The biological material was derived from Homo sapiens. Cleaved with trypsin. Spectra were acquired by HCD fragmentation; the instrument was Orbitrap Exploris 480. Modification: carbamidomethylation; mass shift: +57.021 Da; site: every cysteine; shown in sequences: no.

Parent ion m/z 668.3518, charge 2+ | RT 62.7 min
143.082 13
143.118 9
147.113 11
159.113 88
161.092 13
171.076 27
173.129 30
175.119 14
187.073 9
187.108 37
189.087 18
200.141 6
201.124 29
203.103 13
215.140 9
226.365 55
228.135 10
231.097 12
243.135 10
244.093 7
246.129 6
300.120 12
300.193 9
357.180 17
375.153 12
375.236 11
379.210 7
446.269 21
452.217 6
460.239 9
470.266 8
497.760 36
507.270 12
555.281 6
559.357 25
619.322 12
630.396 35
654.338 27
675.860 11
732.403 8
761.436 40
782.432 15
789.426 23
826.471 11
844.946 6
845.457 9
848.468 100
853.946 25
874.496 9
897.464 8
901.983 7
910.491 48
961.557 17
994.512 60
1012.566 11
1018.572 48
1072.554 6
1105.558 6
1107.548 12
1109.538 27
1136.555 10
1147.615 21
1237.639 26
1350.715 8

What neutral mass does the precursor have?
1334.689 Da, the result of (m/z minus 1.00728) times 2.

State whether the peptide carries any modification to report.
Nope.

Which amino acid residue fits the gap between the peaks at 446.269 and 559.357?
Gap: 113.088 | Match: leucine or isoleucine (L/I) | Residue mass: 113.084

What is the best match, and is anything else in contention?
STEGLSMALASLR
Confidence: confident, 99%

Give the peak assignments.
161.092 (a2) | 171.076 (b2-H2O) | 175.119 (y1) | 189.087 (b2) | 300.120 (b3-H2O) | 375.153 (b4) | 375.236 (y3) | 446.269 (y4) | 559.357 (y5) | 630.396 (y6) | 761.436 (y7) | 848.468 (y8) | 961.557 (y9) | 1018.572 (y10) | 1147.615 (y11)

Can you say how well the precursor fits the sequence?
Against the calculated m/z of 668.3505, the error is +2.0 ppm.

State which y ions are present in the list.
y1, y3, y4, y5, y6, y7, y8, y9, y10 and y11.

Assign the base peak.
The ion y8 accounts for m/z 848.468: the last 8 residues (SMALASLR), charge 1+.

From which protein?
Protein TANC2 (TANC2, Q9HCD6), residues 844 to 856.